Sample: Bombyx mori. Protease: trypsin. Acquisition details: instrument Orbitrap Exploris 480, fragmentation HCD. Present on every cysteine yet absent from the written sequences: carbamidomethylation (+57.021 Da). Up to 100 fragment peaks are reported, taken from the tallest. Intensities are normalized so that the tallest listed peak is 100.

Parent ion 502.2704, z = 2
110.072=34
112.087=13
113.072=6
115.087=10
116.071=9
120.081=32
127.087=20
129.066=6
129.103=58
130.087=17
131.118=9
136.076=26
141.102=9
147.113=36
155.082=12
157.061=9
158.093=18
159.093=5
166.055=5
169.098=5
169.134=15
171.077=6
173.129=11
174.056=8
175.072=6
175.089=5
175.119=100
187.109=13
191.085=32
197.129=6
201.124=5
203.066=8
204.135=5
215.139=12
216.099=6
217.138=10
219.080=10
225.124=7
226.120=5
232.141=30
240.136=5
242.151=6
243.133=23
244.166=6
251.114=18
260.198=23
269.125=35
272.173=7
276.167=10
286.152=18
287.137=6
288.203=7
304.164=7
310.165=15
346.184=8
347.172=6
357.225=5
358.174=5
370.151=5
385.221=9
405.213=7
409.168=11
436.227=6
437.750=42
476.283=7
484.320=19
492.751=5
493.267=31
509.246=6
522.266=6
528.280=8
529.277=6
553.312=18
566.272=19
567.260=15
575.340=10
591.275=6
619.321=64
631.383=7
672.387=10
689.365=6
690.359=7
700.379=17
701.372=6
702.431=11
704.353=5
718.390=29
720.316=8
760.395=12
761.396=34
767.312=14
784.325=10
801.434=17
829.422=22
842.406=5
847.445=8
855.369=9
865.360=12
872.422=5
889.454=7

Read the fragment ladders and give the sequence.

Since the precursor at m/z 502.2704 has charge 2+, its neutral mass is 1002.526 Da.

In the y series, reading runs from the C-terminus and begins at water plus a proton (19.018):
y1 175.119: +156.101 = R
y2 304.164: +129.045 = E
y4 522.266: +218.102 = a gap (could be A + F, in either order)
y5 619.321: +97.055 = P
y6 718.390: +99.069 = V
Interval from the last y ion to the full peptide (MH+): 285.14 = a gap (could be E + R, or V + W, in either order)

From a start of one proton (1.007), the b ions read from the N-terminal end:
b2 286.152: +285.145 = a gap (could be E + R, or V + W, in either order)
b3 385.221: +99.069 = V
b5 553.312: +168.091 = a gap (could be A + P, in either order)
b6 700.379: +147.067 = F
b7 829.422: +129.043 = E
Delta (MH+ - H2O - last b): 156.10 = R

Given the precursor mass, the b ion at 553.312 and the y ion at 522.266 break bonds that are 71.04 apart: A

Result: [285.145 Da]VPAFER, incomplete where a mass is shown.

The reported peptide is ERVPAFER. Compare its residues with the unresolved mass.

ER weighs 285.144, for the gap of 285.145.
Calculated mass 1002.525 Da; observed 1002.526 Da.

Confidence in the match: confident, 99%
Fragment assignments: 112.09: immonium R-NH3, 120.08: immonium F, 158.09: y1-NH3, 175.12: y1, 269.13: b2-NH3, 286.15: b2, 287.14: y2-NH3, 304.16: y2, 310.17: y5 2+, 357.23: a3, 385.22: b3, 437.75: y7 2+, 493.27: prec-H2O 2+, 522.27: y4, 553.31: b5, 619.32: y5, 672.39: a6, 700.38: b6, 718.39: y6, 829.42: b7